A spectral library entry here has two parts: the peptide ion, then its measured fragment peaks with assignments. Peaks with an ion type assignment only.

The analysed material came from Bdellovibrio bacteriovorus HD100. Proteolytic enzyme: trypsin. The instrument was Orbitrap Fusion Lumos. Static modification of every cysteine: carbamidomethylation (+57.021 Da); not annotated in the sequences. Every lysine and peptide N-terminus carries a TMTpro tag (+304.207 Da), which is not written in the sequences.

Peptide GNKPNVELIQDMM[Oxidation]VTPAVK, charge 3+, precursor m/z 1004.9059
1) 305.215 : 53 "tag ion"
2) 359.743 : 53 "y4^2+"
3) 451.321 : 345 "y1"
4) 454.797 : 67 "b3^2+"
5) 550.388 : 189 "y2"
6) 560.342 : 82 "b5^2+"
7) 609.875 : 147 "b6^2+"
8) 621.424 : 90 "y3"
9) 674.397 : 624 "b7^2+"
10) 718.477 : 1000 "y4"
11) 730.938 : 560 "b8^2+"
12) 787.481 : 276 "b9^2+"
13) 819.527 : 367 "y5"
14) 851.511 : 212 "b10^2+"
15) 908.584 : 75 "b3"
16) 909.023 : 728 "b11^2+"
17) 918.596 : 108 "y6"
18) 974.546 : 247 "b12^2+"
19) 1048.062 : 130 "b13^2+"
20) 1065.619 : 65 "y7"
21) 1097.596 : 82 "b14^2+"
22) 1119.683 : 56 "b5"
23) 1347.781 : 55 "b7"
24) 1460.870 : 50 "b8"
25) 1573.958 : 72 "b9"
Estimated confidence: high, 98%

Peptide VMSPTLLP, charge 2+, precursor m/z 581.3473
1) 116.070 : 354 "y1"
2) 229.154 : 115 "y2"
3) 305.214 : 40 "tag ion"
4) 376.288 : 77 "a1"
5) 404.282 : 330 "b1"
6) 507.329 : 11 "a2"
7) 535.322 : 432 "b2"
8) 594.360 : 57 "a3"
9) 604.343 : 181 "b3-18"
10) 622.354 : 974 "b3"
11) 701.396 : 21 "b4-18"
12) 719.409 : 14 "b4"
13) 792.459 : 120 "a5"
14) 802.443 : 1000 "b5-18"
15) 820.454 : 980 "b5"
16) 905.544 : 184 "a6"
17) 915.527 : 117 "b6-18"
18) 933.538 : 342 "b6"
19) 1018.628 : 10 "a7"
20) 1046.620 : 41 "b7"
Estimated confidence: high, 99%

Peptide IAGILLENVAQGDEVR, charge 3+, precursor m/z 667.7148
1) 158.092 : 15 "y1-17"
2) 175.118 : 83 "y1"
3) 186.123 : 39 "NV-28 internal"
4) 199.180 : 30 "IL-28 internal"
5) 214.118 : 16 "NV internal"
6) 215.138 : 22 "LE-28 internal"
7) 226.082 : 31 "EN-18 internal"
8) 227.175 : 29 "IL internal"
9) 243.133 : 74 "LE internal"
10) 244.092 : 47 "EN internal"
11) 257.160 : 22 "y2-17"
12) 274.186 : 140 "y2"
13) 302.097 : 24 "GDE internal"
14) 343.164 : 27 "y6-18^2+"
15) 356.217 : 16 "LLE internal"
16) 357.175 : 57 "LEN internal"
17) 385.218 : 21 "y3-18"
18) 390.303 : 34 "a1"
19) 403.228 : 146 "y3"
20) 418.298 : 126 "b1"
21) 470.260 : 13 "LLEN internal"
22) 489.335 : 80 "b2"
23) 518.254 : 29 "y4"
24) 546.356 : 438 "b3"
25) 558.250 : 14 "y5-17"
26) 575.276 : 232 "y5"
27) 631.445 : 136 "a4"
28) 659.439 : 1000 "b4"
29) 685.323 : 31 "y6-18"
30) 686.308 : 71 "y6-17"
31) 703.334 : 202 "y6"
32) 744.527 : 30 "a5"
33) 772.523 : 869 "b5"
34) 774.371 : 639 "y7"
35) 873.439 : 120 "y8"
36) 885.606 : 128 "b6"
37) 970.456 : 40 "y9-17"
38) 987.482 : 177 "y9"
39) 1014.649 : 65 "b7"
40) 1098.513 : 24 "y10-18"
41) 1099.501 : 72 "y10-17"
42) 1116.523 : 127 "y10"
43) 1128.692 : 40 "b8"
44) 1212.585 : 17 "y11-17"
45) 1213.582 : 17 "y11-17 isotope"
46) 1229.609 : 40 "y11"
Estimated confidence: high, 99%